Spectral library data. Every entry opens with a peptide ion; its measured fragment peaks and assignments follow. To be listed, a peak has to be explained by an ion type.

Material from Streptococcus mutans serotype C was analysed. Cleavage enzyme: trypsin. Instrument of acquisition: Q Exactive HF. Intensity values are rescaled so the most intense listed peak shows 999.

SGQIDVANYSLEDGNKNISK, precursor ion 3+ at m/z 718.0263
171.114 115 int VA
186.088 454 int GQ
187.107 239 int DV-CO
215.103 194 int DV
234.145 253 y2
273.119 999 b3
461.274 138 y4
602.809 131 y11²⁺
684.339 128 y12²⁺
760.432 208 y7
776.886 237 y14²⁺
777.382 362 y14²⁺ isotope
875.452 188 y8
986.500 173 y9-H2O
1004.487 477 y9
1117.563 483 y10
1204.615 801 y11
1367.674 182 y12
Assignment confidence: highly likely, 90%